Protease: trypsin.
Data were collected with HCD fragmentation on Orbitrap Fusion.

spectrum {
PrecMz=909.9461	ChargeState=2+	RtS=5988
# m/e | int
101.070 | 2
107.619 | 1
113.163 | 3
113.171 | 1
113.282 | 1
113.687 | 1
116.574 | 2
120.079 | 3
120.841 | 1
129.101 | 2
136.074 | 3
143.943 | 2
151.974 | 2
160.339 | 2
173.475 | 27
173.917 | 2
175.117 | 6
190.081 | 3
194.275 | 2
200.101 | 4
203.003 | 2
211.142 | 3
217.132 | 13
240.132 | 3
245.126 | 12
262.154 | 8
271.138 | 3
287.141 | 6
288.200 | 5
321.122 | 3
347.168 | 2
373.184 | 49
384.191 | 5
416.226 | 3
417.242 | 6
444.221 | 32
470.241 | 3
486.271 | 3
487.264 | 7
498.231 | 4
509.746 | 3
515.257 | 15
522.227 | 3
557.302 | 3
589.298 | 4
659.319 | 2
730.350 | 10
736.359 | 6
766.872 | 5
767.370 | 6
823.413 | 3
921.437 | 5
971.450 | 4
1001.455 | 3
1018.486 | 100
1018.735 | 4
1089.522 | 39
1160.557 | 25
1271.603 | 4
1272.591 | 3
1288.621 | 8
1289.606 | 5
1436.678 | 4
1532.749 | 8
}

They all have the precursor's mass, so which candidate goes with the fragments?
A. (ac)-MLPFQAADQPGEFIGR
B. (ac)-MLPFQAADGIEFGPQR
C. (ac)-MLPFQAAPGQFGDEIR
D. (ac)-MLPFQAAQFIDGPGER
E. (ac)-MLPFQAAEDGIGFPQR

The answer is C.

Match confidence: 99%
Matched peaks: 1018.486 y9; 373.184 internal PFQ; 1089.522 y10; 444.221 internal PFQA; 1160.557 y11; 515.257 internal PFQAA; 217.132 internal PF-CO; 245.126 internal PF; 730.350 b6; 1288.621 y12; 1532.749 y14; 175.117 y1; 287.141 b2; 736.359 y6; 767.370 y14^2 M+1; 417.242 y3; 384.191 b3; 766.872 y14^2; 921.437 y8; 288.200 y2; 1271.603 y12-NH3; 200.101 internal QA; 509.746 y9^2; 1001.455 y9-NH3; 271.138 internal QAA; 823.413 y15^2; 211.142 internal LP; 240.132 internal AAP; 120.079 imm F; 659.319 b5; 347.168 internal FQA; 101.070 imm Q